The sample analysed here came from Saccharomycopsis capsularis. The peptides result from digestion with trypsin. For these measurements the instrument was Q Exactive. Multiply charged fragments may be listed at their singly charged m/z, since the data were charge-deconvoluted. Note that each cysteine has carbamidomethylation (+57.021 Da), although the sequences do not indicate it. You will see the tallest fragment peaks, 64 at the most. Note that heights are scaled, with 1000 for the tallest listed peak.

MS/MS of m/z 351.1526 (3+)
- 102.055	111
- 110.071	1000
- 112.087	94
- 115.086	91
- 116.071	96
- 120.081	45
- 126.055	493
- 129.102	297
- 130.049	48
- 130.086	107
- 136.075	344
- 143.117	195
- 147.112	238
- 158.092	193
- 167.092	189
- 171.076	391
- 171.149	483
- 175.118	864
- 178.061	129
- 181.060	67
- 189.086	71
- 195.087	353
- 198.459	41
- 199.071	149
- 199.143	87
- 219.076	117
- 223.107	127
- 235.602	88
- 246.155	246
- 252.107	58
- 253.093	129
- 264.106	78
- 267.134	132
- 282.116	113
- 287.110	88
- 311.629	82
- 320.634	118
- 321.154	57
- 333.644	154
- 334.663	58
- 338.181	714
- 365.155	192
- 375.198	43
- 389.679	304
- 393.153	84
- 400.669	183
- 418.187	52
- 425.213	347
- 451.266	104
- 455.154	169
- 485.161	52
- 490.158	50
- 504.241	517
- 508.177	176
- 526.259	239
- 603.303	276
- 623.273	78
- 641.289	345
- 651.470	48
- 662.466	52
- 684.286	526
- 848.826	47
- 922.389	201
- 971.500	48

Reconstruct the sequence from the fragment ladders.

The neutral mass is 1050.436 Da for the 3+ precursor at m/z 351.1526.

Take water plus a proton (19.018) as the start and read the y series from the C-terminus:
y1 175.118: +156.100 = R
y2 338.181: +163.063 = Y
y3 425.213: +87.032 = S
y4 526.259: +101.046 = T
y5 641.289: +115.030 = D
y ion 922.389: +281.100 = a stretch of undetermined residues
End of the y ladder to MH+: 129.05 = E

What the steps support is E<281.100>DTSYR; they leave the rest open.

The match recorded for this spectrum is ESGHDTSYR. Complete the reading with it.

Gap 281.100 -> SGH (281.112)
Its calculated mass is 1050.437 Da, and the precursor gives 1050.436.

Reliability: very strong, 99%
Peak annotations: 110.071 is H immonium, 175.118 is y1, 338.181 is y2, 195.087 is internal-GH, 425.213 is y3, 641.289 is y5, 136.075 is Y immonium, 389.679 is y6++, 526.259 is y4, 922.389 is y8, 158.092 is y1-NH3, 167.092 is internal-GH-CO, 508.177 is b5-H2O, 199.071 is b2-H2O, 253.093 is internal-HD, 102.055 is a1, 112.087 is R-NH3 immonium, 393.153 is b4-H2O, 623.273 is y5-H2O, 189.086 is a2, 321.154 is y5++, 418.187 is y7++